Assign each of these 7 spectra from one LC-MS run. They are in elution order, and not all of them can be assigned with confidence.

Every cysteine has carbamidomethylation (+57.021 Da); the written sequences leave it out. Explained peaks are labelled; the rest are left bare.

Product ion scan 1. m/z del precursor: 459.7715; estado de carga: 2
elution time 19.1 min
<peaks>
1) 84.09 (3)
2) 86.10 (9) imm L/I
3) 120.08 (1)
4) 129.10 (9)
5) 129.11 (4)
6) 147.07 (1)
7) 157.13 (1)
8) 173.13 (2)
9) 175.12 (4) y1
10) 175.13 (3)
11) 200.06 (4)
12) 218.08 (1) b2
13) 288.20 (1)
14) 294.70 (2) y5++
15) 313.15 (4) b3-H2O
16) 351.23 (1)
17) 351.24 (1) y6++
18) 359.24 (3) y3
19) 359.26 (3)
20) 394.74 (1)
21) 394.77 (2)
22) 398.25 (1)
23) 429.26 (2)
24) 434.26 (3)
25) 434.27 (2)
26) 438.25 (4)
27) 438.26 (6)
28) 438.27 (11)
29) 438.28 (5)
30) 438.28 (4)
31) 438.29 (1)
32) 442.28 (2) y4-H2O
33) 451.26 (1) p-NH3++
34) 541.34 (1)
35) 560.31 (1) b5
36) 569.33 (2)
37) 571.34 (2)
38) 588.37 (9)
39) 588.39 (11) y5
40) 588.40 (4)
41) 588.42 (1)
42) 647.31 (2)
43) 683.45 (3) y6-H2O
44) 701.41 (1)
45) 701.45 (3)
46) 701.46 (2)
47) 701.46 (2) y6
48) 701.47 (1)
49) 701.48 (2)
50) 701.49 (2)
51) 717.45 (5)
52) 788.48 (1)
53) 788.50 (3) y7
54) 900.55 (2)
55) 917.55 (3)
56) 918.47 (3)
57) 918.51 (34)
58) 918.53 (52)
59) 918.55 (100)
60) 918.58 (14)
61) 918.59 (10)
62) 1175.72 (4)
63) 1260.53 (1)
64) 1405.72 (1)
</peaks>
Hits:
#1 [Carbamyl]-SSLKTAIR	0.35

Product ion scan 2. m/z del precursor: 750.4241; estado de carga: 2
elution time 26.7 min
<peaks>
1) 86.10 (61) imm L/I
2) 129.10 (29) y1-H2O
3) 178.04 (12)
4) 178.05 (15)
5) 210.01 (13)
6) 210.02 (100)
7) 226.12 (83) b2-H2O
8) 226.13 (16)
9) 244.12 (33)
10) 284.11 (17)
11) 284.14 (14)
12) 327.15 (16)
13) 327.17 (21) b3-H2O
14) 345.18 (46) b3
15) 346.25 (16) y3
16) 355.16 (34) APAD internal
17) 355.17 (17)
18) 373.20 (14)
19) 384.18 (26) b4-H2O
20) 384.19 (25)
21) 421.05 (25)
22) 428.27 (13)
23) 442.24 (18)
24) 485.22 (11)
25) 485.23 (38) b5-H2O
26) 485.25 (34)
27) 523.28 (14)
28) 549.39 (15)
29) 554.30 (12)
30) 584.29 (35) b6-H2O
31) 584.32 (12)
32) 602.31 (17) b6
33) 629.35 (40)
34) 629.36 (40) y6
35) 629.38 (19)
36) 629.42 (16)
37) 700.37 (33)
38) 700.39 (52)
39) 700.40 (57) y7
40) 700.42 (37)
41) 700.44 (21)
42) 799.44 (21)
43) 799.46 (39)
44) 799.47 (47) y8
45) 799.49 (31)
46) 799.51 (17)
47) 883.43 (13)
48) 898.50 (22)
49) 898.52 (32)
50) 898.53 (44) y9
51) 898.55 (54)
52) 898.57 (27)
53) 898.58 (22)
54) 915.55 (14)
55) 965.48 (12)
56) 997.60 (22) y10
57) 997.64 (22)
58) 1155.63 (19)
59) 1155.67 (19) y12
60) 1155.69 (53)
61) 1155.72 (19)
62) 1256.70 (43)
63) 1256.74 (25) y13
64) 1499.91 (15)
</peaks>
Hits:
#1 [Carbamyl]-SLTGTVVVAPADAKK	0.90

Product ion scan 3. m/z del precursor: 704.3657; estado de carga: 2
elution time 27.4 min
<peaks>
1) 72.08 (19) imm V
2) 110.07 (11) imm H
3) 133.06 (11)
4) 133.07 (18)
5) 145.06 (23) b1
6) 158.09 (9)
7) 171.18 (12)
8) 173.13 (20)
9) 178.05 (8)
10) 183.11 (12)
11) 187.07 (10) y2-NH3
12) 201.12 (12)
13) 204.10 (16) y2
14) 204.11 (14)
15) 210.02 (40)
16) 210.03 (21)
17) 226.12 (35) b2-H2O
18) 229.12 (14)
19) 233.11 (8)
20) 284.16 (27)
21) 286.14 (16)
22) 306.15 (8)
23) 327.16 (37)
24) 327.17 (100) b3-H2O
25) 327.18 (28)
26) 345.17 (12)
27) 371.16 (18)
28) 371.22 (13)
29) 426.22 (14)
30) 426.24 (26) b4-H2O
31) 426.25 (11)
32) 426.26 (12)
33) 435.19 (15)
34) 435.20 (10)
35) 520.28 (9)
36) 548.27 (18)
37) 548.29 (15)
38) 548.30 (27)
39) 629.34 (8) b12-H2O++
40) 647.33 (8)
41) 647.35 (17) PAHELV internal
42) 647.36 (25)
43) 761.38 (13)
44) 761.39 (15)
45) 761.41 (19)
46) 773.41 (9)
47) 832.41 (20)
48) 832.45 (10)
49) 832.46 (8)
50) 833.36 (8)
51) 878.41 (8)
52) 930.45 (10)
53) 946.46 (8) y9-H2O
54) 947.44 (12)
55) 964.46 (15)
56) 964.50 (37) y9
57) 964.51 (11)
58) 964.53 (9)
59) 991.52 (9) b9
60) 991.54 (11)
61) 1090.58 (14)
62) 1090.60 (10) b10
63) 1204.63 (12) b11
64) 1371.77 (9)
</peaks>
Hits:
#1 [Carbamyl]-TVTVPAHELVNAN	0.40

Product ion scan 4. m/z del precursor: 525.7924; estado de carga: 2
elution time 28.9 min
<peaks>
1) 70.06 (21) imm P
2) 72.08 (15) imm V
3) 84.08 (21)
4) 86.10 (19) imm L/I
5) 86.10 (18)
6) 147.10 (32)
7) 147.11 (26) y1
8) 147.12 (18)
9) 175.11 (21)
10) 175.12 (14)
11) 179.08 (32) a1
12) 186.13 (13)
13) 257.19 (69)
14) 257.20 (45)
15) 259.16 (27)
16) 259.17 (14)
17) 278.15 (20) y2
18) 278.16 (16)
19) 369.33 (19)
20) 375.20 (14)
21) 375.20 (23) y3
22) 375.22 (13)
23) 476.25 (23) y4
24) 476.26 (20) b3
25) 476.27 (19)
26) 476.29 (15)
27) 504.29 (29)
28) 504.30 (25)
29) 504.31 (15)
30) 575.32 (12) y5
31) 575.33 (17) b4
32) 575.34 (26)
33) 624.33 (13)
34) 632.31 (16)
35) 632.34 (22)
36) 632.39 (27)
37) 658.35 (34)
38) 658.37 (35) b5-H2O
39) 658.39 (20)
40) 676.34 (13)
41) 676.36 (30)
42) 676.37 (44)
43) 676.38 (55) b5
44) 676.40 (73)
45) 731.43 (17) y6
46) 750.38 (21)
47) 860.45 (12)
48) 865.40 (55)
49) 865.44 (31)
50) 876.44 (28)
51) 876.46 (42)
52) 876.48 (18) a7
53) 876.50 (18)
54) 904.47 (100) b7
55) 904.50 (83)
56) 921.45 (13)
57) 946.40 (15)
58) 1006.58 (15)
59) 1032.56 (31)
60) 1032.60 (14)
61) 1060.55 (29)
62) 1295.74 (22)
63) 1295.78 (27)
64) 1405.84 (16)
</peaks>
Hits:
#1 [Carbamyl]-YIRVTPMK	0.85

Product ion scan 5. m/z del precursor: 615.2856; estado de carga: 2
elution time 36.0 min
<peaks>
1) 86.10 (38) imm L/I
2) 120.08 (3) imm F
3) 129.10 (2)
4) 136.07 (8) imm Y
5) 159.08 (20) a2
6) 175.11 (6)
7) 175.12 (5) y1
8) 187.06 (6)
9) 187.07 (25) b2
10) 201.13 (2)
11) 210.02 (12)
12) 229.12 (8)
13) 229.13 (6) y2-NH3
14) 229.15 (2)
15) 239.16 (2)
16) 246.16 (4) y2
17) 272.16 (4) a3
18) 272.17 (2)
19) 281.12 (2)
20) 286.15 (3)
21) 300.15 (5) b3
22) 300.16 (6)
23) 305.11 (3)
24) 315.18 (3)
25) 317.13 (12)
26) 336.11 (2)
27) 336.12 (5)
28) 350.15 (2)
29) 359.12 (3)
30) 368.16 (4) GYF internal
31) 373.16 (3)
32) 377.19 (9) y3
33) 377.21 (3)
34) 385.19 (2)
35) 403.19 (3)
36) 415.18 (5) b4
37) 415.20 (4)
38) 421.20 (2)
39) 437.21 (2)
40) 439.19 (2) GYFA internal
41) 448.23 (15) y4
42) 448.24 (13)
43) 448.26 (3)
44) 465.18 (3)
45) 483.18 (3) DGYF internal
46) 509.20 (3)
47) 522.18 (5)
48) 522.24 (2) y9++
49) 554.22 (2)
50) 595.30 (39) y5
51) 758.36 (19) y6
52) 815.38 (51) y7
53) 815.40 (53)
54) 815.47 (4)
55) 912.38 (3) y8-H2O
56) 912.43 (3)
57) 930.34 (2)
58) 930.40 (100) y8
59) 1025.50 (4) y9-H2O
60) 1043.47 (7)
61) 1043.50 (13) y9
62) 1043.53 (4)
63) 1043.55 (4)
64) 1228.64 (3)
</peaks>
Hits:
#1 DALDGYFAMAR	0.99

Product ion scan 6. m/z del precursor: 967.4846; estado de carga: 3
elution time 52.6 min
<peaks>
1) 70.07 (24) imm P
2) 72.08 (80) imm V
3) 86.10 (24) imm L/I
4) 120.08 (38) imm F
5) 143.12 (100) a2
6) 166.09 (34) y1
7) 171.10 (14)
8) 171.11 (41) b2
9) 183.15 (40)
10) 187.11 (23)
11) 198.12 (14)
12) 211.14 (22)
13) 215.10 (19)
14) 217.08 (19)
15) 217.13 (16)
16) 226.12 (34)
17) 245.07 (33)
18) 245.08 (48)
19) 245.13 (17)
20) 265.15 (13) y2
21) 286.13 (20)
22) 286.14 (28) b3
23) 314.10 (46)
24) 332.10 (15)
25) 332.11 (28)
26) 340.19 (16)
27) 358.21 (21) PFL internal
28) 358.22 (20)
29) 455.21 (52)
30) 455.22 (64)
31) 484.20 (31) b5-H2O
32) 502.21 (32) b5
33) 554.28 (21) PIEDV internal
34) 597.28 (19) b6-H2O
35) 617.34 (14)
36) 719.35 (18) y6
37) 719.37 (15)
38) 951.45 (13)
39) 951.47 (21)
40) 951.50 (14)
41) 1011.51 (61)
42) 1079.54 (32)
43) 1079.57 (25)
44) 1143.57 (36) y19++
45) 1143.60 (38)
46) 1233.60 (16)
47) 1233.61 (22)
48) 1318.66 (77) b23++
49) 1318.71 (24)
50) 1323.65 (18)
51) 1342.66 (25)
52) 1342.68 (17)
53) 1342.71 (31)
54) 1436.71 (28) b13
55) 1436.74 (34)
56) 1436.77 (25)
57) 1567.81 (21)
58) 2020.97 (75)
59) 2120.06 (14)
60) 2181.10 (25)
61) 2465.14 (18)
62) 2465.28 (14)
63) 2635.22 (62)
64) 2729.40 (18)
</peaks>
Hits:
#1 AVDESIPQPERDVEKPFLMPIEDVF	0.90

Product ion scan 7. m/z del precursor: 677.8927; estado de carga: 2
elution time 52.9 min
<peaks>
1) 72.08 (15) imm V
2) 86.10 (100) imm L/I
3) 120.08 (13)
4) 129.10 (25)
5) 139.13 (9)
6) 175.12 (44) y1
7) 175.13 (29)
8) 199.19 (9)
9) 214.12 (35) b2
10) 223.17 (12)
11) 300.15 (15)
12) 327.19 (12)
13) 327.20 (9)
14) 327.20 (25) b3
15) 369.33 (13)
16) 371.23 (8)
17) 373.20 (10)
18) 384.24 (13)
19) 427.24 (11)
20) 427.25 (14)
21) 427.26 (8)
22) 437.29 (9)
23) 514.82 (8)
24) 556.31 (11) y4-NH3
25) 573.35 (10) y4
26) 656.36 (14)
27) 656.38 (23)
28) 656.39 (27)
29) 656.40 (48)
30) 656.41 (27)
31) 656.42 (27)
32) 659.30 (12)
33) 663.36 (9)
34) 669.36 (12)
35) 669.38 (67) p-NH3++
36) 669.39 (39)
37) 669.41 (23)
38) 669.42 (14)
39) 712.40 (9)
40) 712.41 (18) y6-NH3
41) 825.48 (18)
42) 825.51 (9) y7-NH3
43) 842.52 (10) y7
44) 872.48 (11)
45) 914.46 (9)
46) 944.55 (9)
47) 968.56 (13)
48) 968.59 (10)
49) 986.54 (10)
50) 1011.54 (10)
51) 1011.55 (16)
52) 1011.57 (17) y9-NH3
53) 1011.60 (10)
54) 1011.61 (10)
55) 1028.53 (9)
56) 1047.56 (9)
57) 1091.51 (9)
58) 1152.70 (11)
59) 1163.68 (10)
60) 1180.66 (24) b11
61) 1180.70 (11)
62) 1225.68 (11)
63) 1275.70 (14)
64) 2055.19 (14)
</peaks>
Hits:
#1 [Carbamyl]-GLIGEIVGRIER	0.30

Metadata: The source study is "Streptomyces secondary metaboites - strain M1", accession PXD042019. The biological source of the sample is Streptomyces globisporus. A Streptomyces globisporus isolate (strain M1) from the rhizosphere of a traditional medicinal plant was characterised as a source of antimicrobial secondary metabolites. Its intracellular proteome from mycelium of a three-day broth culture was profiled by a single label-free shotgun proteomics run. Mycelium sonicated in ammonium bicarbonate, TCA/acetone precipitation, reduction, alkylation, trypsin/Lys-C digestion; microflow C18 LC (90 min gradient) on TripleTOF 5600, positive ESI, data-dependent acquisition. The sample: strain: M1 (rhizosphere isolate); material: mycelium (intracellular proteins); time: 3 days; extract: tryptic/Lys-C peptides of TCA-precipitated protein. The proteins underwent trypsin digestion. Instrument | TripleTOF 5600.